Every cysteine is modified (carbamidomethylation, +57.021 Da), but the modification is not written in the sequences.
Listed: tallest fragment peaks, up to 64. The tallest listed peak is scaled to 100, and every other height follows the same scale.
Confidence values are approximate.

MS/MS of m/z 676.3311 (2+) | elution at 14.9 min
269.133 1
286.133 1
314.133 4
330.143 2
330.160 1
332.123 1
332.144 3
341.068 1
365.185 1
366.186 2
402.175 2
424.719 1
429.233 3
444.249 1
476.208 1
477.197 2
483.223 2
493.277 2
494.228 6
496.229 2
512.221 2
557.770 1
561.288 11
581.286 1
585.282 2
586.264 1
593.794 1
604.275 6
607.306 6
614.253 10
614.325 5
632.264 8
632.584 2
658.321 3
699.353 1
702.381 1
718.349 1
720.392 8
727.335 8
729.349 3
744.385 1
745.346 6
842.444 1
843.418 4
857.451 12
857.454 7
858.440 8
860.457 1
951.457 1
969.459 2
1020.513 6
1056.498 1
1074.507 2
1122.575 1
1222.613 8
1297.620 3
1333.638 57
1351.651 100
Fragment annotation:
365.185  y(3)
494.228  y(4)
607.306  y(5)
720.392  y(6)
857.454  y(7)
429.233  y(7)^2
1020.513  y(8)
561.288  y(9)^2
1222.613  y(10)
332.144  b(3)
632.264  b(5)
745.346  b(6)
858.440  b(7)
1074.507  b(9)
702.381  y(6)-H2O
314.133  b(3)-H2O
477.197  b(4)-H2O
614.253  b(5)-H2O
727.335  b(6)-H2O
969.459  b(8)-H2O
1056.498  b(9)-H2O
604.275  a(5)
1351.651  precursor
402.175  internal TYH
493.277  internal HLLE
Rank 1: ETTYHLLESMK (high, 99%)
Precursor mass error: -1.0 ppm | Explained intensity: 65% | Protein's organism: Saccharomyces cerevisiae | Precursor neutral mass: 1350.648 Da

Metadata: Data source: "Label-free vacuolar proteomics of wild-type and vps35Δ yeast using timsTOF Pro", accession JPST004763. The sample was taken from Saccharomyces cerevisiae. The proteins underwent trypsin digestion. The instrument in this experiment was timsTOF Pro.